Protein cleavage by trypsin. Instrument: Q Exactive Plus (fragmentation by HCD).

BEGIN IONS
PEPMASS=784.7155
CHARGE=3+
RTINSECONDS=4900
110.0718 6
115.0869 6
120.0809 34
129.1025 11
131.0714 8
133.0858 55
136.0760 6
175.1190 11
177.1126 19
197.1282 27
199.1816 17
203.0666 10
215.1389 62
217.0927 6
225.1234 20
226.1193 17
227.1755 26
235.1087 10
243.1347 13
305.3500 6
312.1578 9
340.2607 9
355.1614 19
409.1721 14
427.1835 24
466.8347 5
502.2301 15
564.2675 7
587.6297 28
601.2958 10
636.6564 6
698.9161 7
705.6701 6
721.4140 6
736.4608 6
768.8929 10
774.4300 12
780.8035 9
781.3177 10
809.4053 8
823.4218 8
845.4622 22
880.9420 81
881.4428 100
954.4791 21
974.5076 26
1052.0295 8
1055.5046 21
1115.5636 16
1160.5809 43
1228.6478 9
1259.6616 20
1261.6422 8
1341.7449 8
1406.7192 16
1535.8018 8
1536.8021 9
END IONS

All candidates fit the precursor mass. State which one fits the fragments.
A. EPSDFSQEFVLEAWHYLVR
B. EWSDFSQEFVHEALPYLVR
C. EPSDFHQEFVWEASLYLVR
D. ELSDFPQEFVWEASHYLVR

ELSDFPQEFVWEASHYLVR, listed as D.

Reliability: 0.99
Peaks accounted for:
110.0718	imm H
120.0809	imm F
136.0760	imm Y
175.1190	y1
203.0666	internal-SD
215.1389	a2
225.1234	b2-H2O
226.1193	internal-PQ
243.1347	b2
312.1578	b3-H2O
355.1614	internal-PQE
427.1835	b4-H2O
502.2301	internal-FPQE
601.2958	internal-PQEFV
774.4300	y6
823.4218	y13-H2O^2+
845.4622	y7
880.9420	y14^2+
881.4428	y14^2+ isotope
954.4791	y15^2+
974.5076	y8
1055.5046	y17^2+
1160.5809	y9
1259.6616	y10
1406.7192	y11